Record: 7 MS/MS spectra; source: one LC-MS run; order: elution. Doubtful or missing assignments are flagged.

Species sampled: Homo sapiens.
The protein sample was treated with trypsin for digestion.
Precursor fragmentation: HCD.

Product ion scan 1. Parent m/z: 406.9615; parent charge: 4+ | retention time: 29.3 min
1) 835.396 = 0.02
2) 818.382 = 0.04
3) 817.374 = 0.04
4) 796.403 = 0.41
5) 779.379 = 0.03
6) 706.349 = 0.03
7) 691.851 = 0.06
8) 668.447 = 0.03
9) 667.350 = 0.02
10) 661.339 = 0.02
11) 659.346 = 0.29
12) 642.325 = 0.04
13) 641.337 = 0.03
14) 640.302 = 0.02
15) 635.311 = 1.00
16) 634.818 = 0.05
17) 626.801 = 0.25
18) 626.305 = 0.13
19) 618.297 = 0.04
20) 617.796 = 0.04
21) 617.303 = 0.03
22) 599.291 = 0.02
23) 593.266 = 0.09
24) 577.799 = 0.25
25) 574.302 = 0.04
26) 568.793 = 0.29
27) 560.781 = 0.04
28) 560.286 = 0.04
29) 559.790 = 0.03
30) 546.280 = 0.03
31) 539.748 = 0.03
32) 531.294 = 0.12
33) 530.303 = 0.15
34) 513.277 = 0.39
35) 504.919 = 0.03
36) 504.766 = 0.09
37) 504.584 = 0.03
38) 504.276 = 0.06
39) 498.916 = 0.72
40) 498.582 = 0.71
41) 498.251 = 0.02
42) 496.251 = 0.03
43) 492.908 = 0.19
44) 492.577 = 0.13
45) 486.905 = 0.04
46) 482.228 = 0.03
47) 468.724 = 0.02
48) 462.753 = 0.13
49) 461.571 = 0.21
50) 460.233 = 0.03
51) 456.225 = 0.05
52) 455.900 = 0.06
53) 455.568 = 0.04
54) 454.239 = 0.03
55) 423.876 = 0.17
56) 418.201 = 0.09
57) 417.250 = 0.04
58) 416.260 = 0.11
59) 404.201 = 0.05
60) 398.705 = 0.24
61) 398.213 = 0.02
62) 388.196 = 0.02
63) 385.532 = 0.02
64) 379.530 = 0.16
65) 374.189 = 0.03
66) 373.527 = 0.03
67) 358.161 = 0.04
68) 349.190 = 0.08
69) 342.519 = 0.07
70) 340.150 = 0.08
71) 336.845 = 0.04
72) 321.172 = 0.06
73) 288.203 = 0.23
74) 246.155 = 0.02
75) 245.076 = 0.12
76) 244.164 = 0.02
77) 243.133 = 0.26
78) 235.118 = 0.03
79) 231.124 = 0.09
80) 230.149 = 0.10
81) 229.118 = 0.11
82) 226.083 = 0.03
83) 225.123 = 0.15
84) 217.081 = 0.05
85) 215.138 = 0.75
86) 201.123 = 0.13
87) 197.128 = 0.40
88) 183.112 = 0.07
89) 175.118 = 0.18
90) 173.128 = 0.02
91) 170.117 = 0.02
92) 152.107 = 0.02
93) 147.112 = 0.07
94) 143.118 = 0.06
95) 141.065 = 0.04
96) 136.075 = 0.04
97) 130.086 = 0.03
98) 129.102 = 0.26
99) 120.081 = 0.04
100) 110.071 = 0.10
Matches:
  LELDETKHQ[Deamidated]NQLR	0.65
  LELDETKHQN[Deamidated]QLR	0.30
Peak identities, assuming the first:
- 175.118: y1
- 288.203: y2
- 416.260: y3
- 530.303: y4
- 659.346: y5
- 796.403: y6
- 398.705: y6(2+)
- 462.753: y7(2+)
- 513.277: y8(2+)
- 342.519: y8(3+)
- 577.799: y9(2+)
- 385.532: y9(3+)
- 635.311: y10(2+)
- 423.876: y10(3+)
- 691.851: y11(2+)
- 461.571: y11(3+)
- 504.584: y12(3+)
- 243.133: b2
- 642.325: y5-NH3
- 779.379: y6-NH3
- 454.239: y7-NH3(2+)
- 504.276: y8-H2O(2+)
- 504.766: y8-NH3(2+)
- 568.793: y9-H2O(2+)
- 626.305: y10-H2O(2+)
- 626.801: y10-NH3(2+)
- 225.123: b2-H2O
- 215.138: a2
- 201.123: int(LD-CO)
- 217.081: int(DE-CO)
- 229.118: int(LD)
- 230.149: int(TK)
- 245.076: int(DE)
- 340.150: int(ELD-H2O)
- 358.161: int(ELD)
- 496.251: int(ETKH)
- 110.071: immonium H
- 504.919: y12(3+) 13C

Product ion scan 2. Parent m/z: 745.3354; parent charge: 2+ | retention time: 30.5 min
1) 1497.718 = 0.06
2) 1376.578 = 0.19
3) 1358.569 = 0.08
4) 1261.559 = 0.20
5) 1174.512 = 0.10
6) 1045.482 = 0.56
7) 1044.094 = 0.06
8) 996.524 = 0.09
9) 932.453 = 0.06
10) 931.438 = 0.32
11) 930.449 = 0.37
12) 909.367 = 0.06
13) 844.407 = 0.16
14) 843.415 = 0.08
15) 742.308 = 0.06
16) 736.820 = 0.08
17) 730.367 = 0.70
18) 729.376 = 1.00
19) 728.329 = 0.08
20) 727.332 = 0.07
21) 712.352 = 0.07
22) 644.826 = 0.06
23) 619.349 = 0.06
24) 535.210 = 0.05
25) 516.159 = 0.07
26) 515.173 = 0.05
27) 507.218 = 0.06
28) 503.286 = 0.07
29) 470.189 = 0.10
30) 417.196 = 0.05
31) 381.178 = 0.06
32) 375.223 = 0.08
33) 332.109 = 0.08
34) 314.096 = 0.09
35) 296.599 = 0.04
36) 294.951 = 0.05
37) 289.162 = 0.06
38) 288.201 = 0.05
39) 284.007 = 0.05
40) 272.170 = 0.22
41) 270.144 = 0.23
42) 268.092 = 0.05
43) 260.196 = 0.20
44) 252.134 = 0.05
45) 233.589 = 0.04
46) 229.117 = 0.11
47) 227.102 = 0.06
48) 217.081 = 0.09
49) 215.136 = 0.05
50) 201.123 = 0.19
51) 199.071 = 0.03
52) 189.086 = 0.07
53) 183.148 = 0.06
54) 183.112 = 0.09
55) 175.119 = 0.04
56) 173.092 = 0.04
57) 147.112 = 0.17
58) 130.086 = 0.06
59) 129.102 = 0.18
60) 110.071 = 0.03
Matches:
  [Carbamyl]-VSSENSNPEQDLK	0.90
Peak identities:
- 147.112: y1
- 260.196: y2
- 375.223: y3
- 503.286: y4
- 729.376: y6
- 843.415: y7
- 930.449: y8
- 129.102: y1-H2O
- 130.086: y1-NH3
- 712.352: y6-NH3
- 736.820: prec-NH3(2+)
- 470.189: int(PEQD)

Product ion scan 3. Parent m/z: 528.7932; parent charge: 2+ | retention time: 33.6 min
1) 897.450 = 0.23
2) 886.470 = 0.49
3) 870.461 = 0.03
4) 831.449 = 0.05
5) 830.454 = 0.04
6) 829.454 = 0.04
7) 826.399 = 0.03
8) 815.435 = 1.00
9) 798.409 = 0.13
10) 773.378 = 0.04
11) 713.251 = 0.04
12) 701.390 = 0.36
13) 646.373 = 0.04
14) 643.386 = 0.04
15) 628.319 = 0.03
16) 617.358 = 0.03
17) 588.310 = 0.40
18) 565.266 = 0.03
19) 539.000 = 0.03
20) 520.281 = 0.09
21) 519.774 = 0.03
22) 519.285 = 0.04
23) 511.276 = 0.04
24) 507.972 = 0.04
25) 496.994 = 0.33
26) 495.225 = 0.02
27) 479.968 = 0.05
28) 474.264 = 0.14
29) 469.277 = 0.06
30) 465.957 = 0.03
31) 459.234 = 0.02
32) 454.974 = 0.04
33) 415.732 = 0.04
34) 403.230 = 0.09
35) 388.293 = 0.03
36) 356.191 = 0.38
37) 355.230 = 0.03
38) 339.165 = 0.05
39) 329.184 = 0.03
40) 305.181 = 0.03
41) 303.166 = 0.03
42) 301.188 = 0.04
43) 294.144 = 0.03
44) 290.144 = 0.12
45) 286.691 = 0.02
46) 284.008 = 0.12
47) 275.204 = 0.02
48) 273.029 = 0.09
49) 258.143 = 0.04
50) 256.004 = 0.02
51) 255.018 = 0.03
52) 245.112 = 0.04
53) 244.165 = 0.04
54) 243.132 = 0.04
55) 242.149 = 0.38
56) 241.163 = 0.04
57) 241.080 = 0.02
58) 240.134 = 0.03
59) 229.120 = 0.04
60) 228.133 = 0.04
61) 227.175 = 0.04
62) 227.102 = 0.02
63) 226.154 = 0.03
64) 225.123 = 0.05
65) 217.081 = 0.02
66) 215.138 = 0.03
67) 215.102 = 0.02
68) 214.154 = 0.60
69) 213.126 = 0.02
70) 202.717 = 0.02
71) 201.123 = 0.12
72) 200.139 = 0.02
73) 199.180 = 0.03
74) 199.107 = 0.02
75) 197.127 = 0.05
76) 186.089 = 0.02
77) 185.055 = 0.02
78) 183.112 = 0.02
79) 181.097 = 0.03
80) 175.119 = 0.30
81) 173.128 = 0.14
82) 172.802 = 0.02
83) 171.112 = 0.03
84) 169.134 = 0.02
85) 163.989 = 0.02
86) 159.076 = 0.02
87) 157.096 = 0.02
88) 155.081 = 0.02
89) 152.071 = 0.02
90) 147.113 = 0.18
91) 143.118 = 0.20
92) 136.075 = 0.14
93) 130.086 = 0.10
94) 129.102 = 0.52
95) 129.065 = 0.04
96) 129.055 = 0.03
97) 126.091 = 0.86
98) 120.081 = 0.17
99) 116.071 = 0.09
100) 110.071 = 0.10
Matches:
  [Acetyl]-KANLNALDR	0.75
  K[Acetyl]ANLNALDR	0.25
Peak identities, assuming the first:
- 175.119: y1
- 290.144: y2
- 403.230: y3
- 474.264: y4
- 588.310: y5
- 701.390: y6
- 815.435: y7
- 886.470: y8
- 171.112: b1
- 242.149: b2
- 356.191: b3
- 469.277: b4
- 229.120: y4-NH3(2+)
- 798.409: y7-NH3
- 225.123: b2-NH3
- 339.165: b3-NH3
- 143.118: a1
- 214.154: a2
- 520.281: prec-NH3(2+)
- 200.139: int(NL-CO)
- 228.133: int(NL)

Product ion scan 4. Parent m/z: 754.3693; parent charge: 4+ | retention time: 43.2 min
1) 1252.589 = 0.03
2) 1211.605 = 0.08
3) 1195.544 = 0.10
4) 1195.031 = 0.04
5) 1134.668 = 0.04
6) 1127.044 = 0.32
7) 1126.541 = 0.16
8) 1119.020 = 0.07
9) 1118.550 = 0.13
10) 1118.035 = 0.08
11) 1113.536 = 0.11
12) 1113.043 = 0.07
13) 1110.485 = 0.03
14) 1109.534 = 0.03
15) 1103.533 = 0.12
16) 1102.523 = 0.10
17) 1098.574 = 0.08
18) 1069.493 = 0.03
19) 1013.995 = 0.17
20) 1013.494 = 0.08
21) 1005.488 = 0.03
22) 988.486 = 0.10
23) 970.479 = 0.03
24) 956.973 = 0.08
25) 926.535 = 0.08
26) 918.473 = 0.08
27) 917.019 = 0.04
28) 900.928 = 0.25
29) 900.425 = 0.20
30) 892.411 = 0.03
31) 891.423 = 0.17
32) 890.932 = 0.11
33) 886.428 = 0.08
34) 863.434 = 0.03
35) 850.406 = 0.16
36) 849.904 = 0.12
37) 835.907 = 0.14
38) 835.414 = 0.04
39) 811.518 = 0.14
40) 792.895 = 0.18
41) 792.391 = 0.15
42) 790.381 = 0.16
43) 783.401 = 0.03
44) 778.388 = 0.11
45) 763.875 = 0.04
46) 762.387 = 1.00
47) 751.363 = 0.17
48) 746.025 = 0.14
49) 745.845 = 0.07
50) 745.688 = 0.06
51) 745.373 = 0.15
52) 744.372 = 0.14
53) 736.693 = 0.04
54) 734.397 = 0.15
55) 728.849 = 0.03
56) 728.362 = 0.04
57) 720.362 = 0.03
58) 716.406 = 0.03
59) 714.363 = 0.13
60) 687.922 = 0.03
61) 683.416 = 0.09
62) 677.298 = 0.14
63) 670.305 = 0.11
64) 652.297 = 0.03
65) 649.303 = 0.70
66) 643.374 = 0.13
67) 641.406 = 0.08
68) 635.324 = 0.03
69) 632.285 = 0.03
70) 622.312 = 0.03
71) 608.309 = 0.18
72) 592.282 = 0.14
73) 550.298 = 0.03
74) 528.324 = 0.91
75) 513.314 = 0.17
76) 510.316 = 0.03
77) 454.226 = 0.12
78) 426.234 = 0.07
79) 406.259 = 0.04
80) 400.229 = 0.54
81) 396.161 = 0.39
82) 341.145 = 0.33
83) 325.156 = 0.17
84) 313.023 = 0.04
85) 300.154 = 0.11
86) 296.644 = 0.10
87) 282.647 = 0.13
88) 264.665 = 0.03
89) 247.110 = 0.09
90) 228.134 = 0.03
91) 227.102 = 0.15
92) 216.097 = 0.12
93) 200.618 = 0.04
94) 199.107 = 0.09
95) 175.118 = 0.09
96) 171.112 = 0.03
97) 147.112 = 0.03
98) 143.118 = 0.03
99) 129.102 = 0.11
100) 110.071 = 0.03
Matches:
  HGSNPVGLPENLTN[Deamidated]GASAGNGDDGLIPQRR	0.90
Peak identities:
- 175.118: y1
- 728.362: y14(2+)
- 792.391: y16(2+)
- 849.904: y17(2+)
- 900.425: y18(2+)
- 956.973: y19(2+)
- 1013.995: y20(2+)
- 1127.044: y22(2+)
- 396.161: b4
- 247.110: b5(2+)
- 592.282: b6
- 296.644: b6(2+)
- 649.303: b7
- 325.156: b7(2+)
- 762.387: b8
- 988.486: b10
- 1102.523: b11
- 608.309: b12(2+)
- 891.423: y18-H2O(2+)
- 1005.488: y20-NH3(2+)
- 1118.035: y22-H2O(2+)
- 744.372: b8-H2O
- 970.479: b10-H2O
- 850.406: b18-H2O(2+)
- 734.397: a8
- 143.118: int(GL-CO)
- 171.112: int(GL)
- 199.107: int(PE-CO)
- 216.097: int(GAS)
- 227.102: int(PE)
- 228.134: int(NL)
- 341.145: int(PEN)
- 454.226: int(LPEN)
- 670.305: int(PENLTN[Deamidated])
- 110.071: immonium H
- 792.895: y16(2+) 13C
- 900.928: y18(2+) 13C
- 1103.533: b11 13C

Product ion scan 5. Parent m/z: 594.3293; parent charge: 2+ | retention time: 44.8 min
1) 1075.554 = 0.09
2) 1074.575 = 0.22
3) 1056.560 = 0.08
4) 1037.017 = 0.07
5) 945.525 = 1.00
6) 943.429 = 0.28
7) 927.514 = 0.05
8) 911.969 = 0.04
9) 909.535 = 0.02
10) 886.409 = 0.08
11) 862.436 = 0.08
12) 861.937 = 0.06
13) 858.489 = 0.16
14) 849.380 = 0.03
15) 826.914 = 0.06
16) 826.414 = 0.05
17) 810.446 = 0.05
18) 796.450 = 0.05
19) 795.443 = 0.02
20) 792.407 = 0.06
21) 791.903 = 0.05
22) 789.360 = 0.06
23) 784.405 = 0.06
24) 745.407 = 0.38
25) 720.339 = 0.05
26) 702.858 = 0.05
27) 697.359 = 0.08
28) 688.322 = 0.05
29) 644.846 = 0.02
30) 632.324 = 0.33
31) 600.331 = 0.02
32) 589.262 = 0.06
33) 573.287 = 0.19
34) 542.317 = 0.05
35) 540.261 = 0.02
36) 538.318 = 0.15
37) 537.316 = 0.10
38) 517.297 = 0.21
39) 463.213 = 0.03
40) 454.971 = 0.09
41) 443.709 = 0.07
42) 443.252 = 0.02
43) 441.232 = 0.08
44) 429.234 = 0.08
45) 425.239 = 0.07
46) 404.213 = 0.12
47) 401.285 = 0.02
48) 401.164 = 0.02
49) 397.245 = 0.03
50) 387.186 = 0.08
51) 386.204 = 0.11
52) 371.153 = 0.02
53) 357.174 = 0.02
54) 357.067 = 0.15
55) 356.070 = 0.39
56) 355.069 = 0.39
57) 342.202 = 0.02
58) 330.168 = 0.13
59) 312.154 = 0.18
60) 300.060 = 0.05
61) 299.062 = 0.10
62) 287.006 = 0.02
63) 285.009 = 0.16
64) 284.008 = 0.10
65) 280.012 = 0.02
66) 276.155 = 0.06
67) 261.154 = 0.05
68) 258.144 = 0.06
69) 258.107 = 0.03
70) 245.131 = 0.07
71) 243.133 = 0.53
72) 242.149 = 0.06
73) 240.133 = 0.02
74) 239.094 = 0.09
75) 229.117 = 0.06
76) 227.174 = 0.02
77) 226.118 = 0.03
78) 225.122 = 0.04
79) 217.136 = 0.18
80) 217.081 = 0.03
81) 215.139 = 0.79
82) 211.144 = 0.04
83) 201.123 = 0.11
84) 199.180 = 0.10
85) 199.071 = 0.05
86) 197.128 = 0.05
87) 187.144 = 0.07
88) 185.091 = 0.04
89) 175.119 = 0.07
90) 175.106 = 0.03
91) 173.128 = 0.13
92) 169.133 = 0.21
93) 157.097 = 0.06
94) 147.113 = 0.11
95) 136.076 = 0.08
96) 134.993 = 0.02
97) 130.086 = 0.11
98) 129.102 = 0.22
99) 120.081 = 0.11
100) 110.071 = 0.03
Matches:
  IQ[Deamidated]SLLDIQEK	0.99
Peak identities:
- 147.113: y1
- 276.155: y2
- 404.213: y3
- 517.297: y4
- 632.324: y5
- 745.407: y6
- 858.489: y7
- 945.525: y8
- 1074.575: y9
- 243.133: b2
- 330.168: b3
- 443.252: b4
- 129.102: y1-H2O
- 130.086: y1-NH3
- 258.144: y2-H2O
- 386.204: y3-H2O
- 387.186: y3-NH3
- 927.514: y8-H2O
- 1056.560: y9-H2O
- 225.122: b2-H2O
- 312.154: b3-H2O
- 425.239: b4-H2O
- 538.318: b5-H2O
- 215.139: a2
- 173.128: int(SL-CO)
- 199.071: int(Q[Deamidated]S-H2O)
- 199.180: int(LL-CO)
- 201.123: int(SL)
- 217.081: int(Q[Deamidated]S)
- 227.174: int(LL)
- 229.117: int(LD)
- 242.149: int(IQ)
- 258.107: int(QE)
- 342.202: int(LLD)
- 357.174: int(DIQ)
- 429.234: int(SLLD)

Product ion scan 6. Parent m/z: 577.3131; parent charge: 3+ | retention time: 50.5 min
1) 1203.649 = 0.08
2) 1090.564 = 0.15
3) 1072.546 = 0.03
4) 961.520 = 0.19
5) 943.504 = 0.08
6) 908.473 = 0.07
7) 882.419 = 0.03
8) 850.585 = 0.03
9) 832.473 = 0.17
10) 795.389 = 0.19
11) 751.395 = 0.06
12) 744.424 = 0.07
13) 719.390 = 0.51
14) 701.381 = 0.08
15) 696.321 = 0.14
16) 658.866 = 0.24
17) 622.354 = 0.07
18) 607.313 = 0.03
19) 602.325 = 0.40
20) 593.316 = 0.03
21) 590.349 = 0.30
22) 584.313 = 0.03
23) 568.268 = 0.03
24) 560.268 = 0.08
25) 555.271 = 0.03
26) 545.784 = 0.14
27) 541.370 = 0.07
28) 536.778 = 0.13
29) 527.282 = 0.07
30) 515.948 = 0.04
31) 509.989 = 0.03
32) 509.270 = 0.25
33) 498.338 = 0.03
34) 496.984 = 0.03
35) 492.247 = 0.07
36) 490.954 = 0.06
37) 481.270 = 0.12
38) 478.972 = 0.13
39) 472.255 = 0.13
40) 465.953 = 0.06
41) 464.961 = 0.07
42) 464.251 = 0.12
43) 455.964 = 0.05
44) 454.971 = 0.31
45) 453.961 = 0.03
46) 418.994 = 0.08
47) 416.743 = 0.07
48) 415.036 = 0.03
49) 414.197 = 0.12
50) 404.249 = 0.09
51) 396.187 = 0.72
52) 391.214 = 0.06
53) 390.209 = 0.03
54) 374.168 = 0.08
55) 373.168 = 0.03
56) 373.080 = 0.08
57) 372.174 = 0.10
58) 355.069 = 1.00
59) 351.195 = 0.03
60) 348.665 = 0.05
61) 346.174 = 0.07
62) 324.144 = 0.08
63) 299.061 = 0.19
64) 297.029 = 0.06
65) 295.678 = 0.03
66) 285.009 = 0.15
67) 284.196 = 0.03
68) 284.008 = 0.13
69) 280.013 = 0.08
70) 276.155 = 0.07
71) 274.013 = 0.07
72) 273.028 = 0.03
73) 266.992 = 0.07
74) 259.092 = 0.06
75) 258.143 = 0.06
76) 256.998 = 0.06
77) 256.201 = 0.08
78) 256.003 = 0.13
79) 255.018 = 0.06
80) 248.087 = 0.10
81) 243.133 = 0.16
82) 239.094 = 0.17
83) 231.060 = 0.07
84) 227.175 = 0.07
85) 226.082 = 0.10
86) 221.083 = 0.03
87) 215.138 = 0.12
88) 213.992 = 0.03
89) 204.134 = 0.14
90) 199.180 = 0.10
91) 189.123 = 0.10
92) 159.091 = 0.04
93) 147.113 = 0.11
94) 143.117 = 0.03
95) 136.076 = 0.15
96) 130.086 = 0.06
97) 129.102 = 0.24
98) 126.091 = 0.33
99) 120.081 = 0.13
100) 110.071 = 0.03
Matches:
  [Acetyl]-ENKILEEIESVKEK	0.95
Peak identities:
- 147.113: y1
- 276.155: y2
- 404.249: y3
- 590.349: y5
- 295.678: y5(2+)
- 719.390: y6
- 832.473: y7
- 416.743: y7(2+)
- 961.520: y8
- 1090.564: y9
- 545.784: y9(2+)
- 1203.649: y10
- 602.325: y10(2+)
- 658.866: y11(2+)
- 414.197: b3
- 527.282: b4
- 129.102: y1-H2O
- 130.086: y1-NH3
- 258.143: y2-H2O
- 701.381: y6-H2O
- 351.195: y6-H2O(2+)
- 943.504: y8-H2O
- 472.255: y8-H2O(2+)
- 1072.546: y9-H2O
- 536.778: y9-H2O(2+)
- 593.316: y10-H2O(2+)
- 396.187: b3-H2O
- 509.270: b4-H2O
- 622.354: b5-H2O
- 751.395: b6-H2O
- 372.174: int(LEE)

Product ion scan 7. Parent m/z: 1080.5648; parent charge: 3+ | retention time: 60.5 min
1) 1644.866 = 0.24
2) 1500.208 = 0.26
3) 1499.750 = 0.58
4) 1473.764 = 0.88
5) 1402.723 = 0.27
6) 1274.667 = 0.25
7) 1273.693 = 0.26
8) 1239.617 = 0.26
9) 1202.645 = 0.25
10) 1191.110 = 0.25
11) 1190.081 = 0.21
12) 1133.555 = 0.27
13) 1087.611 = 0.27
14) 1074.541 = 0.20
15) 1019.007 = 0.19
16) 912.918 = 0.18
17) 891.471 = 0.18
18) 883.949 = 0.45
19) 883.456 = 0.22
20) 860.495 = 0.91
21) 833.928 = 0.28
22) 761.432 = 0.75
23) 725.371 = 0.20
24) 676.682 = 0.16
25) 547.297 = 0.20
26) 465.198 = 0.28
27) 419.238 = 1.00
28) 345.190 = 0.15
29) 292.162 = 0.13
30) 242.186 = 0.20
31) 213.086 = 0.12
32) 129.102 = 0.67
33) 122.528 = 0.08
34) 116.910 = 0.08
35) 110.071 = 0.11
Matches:
  LKNELNEDEILHFAVAEADNIVTLQPFR selected as M+1	0.90
Peak identities:
- 419.238: y3
- 547.297: y4
- 761.432: y6
- 860.495: y7
- 1087.611: y9
- 1202.645: y10
- 1273.693: y11
- 1402.723: y12
- 1473.764: y13
- 242.186: b2
- 833.928: b14(2+)
- 883.456: b15(2+)
- 1019.007: b18(2+)
- 1133.555: b20(2+)
- 1190.081: b21(2+)
- 1239.617: b22(2+)
- 1191.110: y21-NH3(2+)
- 1074.541: prec-NH3(3+)
- 110.071: immonium H